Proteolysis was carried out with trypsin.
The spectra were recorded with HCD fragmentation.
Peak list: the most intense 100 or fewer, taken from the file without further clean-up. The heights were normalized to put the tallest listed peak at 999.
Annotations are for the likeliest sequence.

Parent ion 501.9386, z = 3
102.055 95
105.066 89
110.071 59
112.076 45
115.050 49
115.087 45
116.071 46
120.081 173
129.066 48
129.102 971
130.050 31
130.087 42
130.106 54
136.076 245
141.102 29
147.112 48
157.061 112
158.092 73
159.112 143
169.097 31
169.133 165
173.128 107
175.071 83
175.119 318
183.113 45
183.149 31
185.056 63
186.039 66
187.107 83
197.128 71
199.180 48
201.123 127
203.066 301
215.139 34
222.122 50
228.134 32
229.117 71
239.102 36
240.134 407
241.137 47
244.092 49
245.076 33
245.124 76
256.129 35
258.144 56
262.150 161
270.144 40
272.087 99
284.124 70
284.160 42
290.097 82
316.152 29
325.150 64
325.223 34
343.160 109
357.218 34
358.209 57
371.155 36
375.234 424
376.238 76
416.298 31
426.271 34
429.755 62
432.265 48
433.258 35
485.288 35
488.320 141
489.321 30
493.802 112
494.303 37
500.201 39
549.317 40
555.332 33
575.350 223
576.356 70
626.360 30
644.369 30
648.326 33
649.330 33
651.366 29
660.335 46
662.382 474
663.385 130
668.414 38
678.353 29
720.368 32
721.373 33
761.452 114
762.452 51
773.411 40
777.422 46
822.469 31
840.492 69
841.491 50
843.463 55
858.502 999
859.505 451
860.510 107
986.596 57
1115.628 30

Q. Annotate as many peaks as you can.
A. 858.502 y8, 662.382 y6, 859.505 y8 M+1, 375.234 y3, 240.134 EK-H2O internal, 175.119 y1, 203.066 b2, 575.350 y5, 169.133 PV-CO internal, 262.150 y2, 159.112 SV-CO internal, 488.320 y4, 663.385 y6 M+1, 201.123 SI internal, 761.452 y7, 493.802 y9++, 860.510 y8 M+2, 173.128 SI-CO internal, 272.087 b3-H2O, 102.055 E immonium, 187.107 SV internal, 175.071 a2, 290.097 b3, 245.124 y2-NH3, 376.238 y3 M+1, 158.092 y1-NH3, 229.117 VE internal, 197.128 PV internal, 576.356 y5 M+1, 840.492 y8-H2O, 186.039 b2-NH3, 185.056 b2-H2O, 429.755 y8++, 358.209 y3-NH3, 986.596 y9, 258.144 EK internal, 762.452 y7 M+1, 841.491 y8-H2O M+1, 241.137 EK-H2O internal M+1, 183.113 SI-H2O internal, 284.160 PVS internal, 549.317 y10-H2O++, 500.201 b5-H2O, 494.303 y9++ M+1, 371.155 b4-H2O, 485.288 y9-NH3++, 325.223 KPV internal, 169.097 SV-H2O internal, 489.321 y4 M+1, 644.369 y6-H2O, 316.152 SVE internal

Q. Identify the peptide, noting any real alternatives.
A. SN(deam)SVEKPVSSILSR
Probability correct: 0.99
Alternative assignments: n/a

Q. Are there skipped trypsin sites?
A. The peptide contains none.

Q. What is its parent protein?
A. Ena/VASP-like protein (EVL, Q9UI08), residues 329 to 342.